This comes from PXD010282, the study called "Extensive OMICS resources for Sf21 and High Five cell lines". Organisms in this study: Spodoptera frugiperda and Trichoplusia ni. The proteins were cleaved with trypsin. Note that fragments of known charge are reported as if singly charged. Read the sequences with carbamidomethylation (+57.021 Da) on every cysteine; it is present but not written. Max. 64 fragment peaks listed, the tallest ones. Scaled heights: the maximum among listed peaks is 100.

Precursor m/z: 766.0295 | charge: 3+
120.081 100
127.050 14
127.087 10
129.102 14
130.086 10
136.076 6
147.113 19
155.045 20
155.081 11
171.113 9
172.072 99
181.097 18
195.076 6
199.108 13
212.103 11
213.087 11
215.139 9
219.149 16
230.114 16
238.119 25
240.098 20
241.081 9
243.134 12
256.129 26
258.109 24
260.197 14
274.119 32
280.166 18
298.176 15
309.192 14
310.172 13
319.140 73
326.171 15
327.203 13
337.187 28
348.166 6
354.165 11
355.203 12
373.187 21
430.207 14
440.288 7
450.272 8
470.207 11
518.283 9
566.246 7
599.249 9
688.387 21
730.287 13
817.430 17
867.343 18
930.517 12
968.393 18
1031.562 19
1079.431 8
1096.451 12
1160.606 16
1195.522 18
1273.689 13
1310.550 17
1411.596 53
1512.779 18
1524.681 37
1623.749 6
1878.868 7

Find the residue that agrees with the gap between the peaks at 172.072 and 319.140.
The peaks are 147.068 apart, matching phenylalanine (F) with residue mass 147.068.

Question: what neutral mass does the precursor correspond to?
It is 2295.067 Da, since (m/z − 1.00728) × 3 gives that value.

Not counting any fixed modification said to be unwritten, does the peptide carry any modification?
No reportable modification.

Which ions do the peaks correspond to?
147.11: y1, 310.17: y2, 470.21: y3, 599.25: y4, 730.29: y5, 867.34: y6, 968.39: y7, 1096.45: y8, 1195.52: y9, 1310.55: y10, 1411.60: y11, 1524.68: y12, 1623.75: y13, 1878.87: y16, 172.07: b2, 319.14: b3, 129.10: y1-H2O, 130.09: y1-NH3, 1079.43: y8-NH3, 155.05: b2-NH3, 127.09: internal GP-CO, 155.08: internal GP, 171.11: internal PT-CO, 181.10: internal PT-H2O, 199.11: internal PT, 212.10: internal QT-H2O, 215.14: internal IT, 230.11: internal QT, 238.12: internal GPT-H2O, 256.13: internal GPT, 280.17: internal PTV-H2O, 298.18: internal PTV, 120.08: Imm-F, 136.08: Imm-Y

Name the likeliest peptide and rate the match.
GNFVGPTVITDVQTHMECYK
Probability: 99%
Runners-up: none

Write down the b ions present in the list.
b2 and b3.

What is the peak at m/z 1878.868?
The m/z 1878.868 peak is y16, meaning the last 16 residues (GPTVITDVQTHMECYK), charge 1+.

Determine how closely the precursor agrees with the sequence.
Compared with the calculated m/z (766.0294), the error amounts to +0.1 ppm.

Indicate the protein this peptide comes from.
Probable methylmalonate-semialdehyde/malonate-semialdehyde dehydrogenase [acylating], mitochondrial (LOC118267546, A0A9R0DNF1, Spodoptera frugiperda), residues 361 to 380.